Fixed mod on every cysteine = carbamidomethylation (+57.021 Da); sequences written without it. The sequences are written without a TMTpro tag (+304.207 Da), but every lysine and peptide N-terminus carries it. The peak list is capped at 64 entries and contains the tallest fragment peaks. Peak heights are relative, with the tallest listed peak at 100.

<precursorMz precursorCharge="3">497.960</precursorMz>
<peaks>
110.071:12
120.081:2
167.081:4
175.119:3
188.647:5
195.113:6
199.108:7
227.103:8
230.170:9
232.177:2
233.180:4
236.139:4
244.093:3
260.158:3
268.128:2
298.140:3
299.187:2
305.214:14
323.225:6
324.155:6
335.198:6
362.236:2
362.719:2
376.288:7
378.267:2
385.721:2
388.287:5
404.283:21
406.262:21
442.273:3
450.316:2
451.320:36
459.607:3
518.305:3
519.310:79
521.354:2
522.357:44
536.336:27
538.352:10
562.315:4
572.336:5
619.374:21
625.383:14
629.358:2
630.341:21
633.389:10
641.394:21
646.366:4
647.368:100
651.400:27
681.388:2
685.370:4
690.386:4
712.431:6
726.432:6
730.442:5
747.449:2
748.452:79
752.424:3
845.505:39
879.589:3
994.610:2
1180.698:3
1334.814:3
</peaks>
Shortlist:
  VDQPPEAK, 99%
PTMs: only the fixed ones
Molecular formula: C54[13C]14H112N12[15N]4O20
Measured neutral mass: 1490.858 Da
Stretches of unproven order: none
Interpreted peaks: y1 at 451.320; y2 at 522.357; y3 at 651.400; y4 at 748.452; y5 at 845.505; b1 at 404.283; b2 at 519.310; b3 at 647.368; y3-H2O at 633.389; y4-H2O at 730.442; b3-H2O at 629.358; b3-NH3 at 630.341; a1 at 376.288; a3 at 619.374; int. PP at 195.113; int. PE-CO at 199.108; int. PE at 227.103; int. DQ at 244.093; int. PEA at 298.140; int. PPE at 324.155; intact tag at 305.214

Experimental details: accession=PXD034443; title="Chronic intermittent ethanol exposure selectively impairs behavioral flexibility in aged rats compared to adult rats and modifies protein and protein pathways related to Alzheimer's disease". The analysed material came from Rattus norvegicus. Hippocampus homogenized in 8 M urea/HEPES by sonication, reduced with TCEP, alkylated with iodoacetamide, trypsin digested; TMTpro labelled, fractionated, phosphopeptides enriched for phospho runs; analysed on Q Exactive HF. The sample: material: hippocampus; time: young adult (8 weeks old at start); tmt mix: ethanol gavage and water gavage rats; fraction: 19. Protein cleavage by trypsin. Spectra from Q Exactive HF.